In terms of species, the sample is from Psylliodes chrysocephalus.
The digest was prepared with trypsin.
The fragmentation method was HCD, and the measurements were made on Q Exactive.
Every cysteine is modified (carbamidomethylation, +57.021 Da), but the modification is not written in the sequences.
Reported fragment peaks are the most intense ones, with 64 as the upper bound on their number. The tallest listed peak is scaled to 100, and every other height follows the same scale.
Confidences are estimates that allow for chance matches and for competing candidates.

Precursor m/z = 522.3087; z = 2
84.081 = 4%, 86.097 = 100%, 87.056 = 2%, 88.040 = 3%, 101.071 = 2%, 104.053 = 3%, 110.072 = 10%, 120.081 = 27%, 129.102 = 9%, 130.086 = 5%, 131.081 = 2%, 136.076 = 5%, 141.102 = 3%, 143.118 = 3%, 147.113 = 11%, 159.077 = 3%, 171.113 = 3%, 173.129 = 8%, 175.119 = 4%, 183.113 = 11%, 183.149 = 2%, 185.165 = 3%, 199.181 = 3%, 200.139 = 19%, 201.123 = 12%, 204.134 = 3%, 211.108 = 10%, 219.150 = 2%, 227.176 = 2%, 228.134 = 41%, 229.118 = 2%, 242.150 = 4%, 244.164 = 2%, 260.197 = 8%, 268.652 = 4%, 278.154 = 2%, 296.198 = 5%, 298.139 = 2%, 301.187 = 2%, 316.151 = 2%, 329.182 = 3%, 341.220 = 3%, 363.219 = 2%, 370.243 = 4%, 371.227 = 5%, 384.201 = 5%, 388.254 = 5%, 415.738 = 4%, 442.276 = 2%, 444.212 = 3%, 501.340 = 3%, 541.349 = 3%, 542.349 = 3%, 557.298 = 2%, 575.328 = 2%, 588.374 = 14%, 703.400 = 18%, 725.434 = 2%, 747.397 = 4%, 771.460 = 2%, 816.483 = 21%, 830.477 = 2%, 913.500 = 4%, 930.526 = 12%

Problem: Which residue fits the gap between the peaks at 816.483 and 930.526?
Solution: Gap 114.043: asparagine (N), residue mass 114.043.

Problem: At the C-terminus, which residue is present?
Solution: Lysine, written K.

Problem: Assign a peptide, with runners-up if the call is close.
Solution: INLDSIQLK
Reliability: 99%

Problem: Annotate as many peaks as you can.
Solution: 84.081 (K-17 immonium) | 86.097 (L/I immonium) | 87.056 (N immonium) | 88.040 (D immonium) | 101.071 (Q immonium) | 129.102 (y1-18) | 130.086 (y1-17) | 147.113 (y1) | 173.129 (internal-SI-28) | 183.113 (internal-SI-18) | 200.139 (a2) | 201.123 (internal-SI) | 211.108 (b2-17) | 228.134 (b2) | 229.118 (internal-LD) | 242.150 (internal-IQ) | 260.197 (y2) | 298.139 (internal-LDS-18) | 316.151 (internal-LDS) | 329.182 (internal-SIQ) | 341.220 (b3) | 370.243 (y3-18) | 371.227 (y3-17) | 388.254 (y3) | 444.212 (internal-DSIQ) | 501.340 (y4) | 588.374 (y5) | 703.400 (y6) | 816.483 (y7) | 913.500 (y8-17) | 930.526 (y8)

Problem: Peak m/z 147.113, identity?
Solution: That's y1 at m/z 147.113, in other words the last residue (K), charge 1+.